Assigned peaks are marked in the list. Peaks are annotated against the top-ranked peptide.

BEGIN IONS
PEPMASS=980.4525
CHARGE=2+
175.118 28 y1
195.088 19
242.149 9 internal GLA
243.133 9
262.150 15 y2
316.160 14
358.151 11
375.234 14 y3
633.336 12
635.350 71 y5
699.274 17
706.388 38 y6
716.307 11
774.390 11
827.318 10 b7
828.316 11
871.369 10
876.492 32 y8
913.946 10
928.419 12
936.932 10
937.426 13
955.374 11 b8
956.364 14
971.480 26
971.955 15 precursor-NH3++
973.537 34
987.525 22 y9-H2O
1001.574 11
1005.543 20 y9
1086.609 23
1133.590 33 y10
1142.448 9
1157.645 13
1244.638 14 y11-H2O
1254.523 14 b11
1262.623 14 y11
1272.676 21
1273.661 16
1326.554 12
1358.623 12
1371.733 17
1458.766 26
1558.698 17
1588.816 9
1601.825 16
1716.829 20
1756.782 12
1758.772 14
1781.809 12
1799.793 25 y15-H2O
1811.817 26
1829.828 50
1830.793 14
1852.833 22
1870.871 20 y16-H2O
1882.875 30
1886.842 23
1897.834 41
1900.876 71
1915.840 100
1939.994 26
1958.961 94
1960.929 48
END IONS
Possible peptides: {"AALELFEQEGLAPYLSR, carrying an iron(III) ion in place of three protons (+52.911 Da) at an undetermined site": 0.90}
Taxon: Escherichia coli
Neutral mass: 1958.890 Da

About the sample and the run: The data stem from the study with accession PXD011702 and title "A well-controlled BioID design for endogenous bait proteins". The sample was prepared from Homo sapiens. Sample details: strain: HCT116; material: cells; treatment: doxorubicin and biotin; dose: doxorubicin 1 µM; biotin 50 µM; time: 24 h; medium: McCoy's 5A with dialyzed FBS; extract: streptavidin enrichment of biotinylated proteins. Proteins were proteolysed with trypsin. The instrument in this experiment was Q Exactive. Peaks come from MaxQuant's processed lists, in which most multiply charged fragments are given as 1+.